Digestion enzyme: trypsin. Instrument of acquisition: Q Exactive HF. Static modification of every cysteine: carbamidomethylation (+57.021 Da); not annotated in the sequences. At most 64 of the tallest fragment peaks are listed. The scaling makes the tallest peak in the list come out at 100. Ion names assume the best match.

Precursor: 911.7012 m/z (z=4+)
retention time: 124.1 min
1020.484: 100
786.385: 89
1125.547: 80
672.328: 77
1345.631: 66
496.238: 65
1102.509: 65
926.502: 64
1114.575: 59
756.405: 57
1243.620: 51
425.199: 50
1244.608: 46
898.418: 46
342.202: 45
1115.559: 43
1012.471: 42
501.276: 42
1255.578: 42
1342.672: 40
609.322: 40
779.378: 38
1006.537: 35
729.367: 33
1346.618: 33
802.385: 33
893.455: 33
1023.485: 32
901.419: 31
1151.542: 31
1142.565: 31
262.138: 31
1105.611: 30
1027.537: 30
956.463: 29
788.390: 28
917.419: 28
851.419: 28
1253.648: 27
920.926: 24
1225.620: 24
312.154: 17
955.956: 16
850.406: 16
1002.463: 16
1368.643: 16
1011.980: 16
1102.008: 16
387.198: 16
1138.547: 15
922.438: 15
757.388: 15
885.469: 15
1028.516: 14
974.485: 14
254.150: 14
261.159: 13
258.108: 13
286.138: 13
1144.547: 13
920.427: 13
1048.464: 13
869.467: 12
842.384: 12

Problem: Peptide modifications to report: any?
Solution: None.

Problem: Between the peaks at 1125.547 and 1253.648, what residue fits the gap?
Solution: The two peaks differ by 128.101; this matches lysine (K), residue mass 128.095.

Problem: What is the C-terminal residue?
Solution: That is lysine (K).

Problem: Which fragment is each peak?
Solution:
| m/z | ion |
|---|---|
| 262.138 | y2 |
| 425.199 | y3 |
| 496.238 | y4 |
| 609.322 | y5 |
| 756.405 | y6 |
| 869.467 | y7 |
| 926.502 | y8 |
| 1027.537 | y9 |
| 1114.575 | y10 |
| 1243.620 | y11 |
| 1342.672 | y12 |
| 672.328 | b6 |
| 898.418 | b8 |
| 1012.471 | b9 |
| 1125.547 | b10 |
| 1253.648 | b11 |
| 842.384 | b14^2 |
| 920.427 | b16^2 |
| 955.956 | b17^2 |
| 1020.484 | b18^2 |
| 1102.008 | b19^2 |
| 1151.542 | b20^2 |
| 1225.620 | y11-H2O |
| 922.438 | y17-H2O^2 |
| 254.150 | b3-H2O |
| 1011.980 | b18-NH3^2 |
| 1142.565 | b20-H2O^2 |
| 258.108 | GAE internal |
| 261.159 | LF internal |
| 286.138 | EVG internal |
| 920.926 | b16^2 iso1 |
| 956.463 | b17^2 iso1 |

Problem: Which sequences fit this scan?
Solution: VTAERDPENLKWDEVGAEYVVESTGLFLAYDK
Confidence: very strong, 99%

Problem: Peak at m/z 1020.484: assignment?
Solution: Ion: b18^2. m/z: 1020.484. Corresponds to the first 18 residues (VTAERDPENLKWDEVGAE), charge 2+.